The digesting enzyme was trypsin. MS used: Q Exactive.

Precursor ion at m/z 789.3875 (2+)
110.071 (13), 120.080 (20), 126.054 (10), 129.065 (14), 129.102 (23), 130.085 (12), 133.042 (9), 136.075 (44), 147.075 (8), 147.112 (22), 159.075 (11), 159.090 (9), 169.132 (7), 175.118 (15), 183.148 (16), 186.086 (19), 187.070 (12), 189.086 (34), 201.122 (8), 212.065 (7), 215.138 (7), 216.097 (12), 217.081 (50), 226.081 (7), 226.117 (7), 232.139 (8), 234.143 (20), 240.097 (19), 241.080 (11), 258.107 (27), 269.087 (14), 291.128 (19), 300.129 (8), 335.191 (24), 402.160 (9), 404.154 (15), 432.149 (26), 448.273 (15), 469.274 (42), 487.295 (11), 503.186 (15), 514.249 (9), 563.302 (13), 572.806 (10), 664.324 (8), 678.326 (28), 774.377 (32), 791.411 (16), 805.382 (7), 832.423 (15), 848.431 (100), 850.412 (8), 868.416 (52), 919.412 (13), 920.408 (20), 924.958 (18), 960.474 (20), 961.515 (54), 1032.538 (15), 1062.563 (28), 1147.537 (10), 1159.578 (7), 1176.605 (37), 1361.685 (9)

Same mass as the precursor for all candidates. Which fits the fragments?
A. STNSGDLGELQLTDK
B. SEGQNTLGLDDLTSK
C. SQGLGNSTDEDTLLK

SEGQNTLGLDDLTSK, listed as B. The counts of b and y ions that match are 2 for A, 14 for B and 2 for C.

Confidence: near certain, 99%
Fragment annotation:
- y8, 848.431
- y9, 961.515
- b2, 217.081
- y11, 1176.605
- a2, 189.086
- y7-NH3, 774.377
- y10, 1062.563
- y6, 678.326
- y3, 335.191
- y1-H2O, 129.102
- y1, 147.112
- y2, 234.143
- int. GQ, 186.086
- y7, 791.411
- y4, 448.273
- y5, 563.302
- int. NT, 216.097
- int. EG, 187.070
- y1-NH3, 130.085
- int. EG-CO, 159.075
- b4, 402.160
- y13, 1361.685
- int. GQN, 300.129
- y11-NH3, 1159.578
- int. TL, 215.138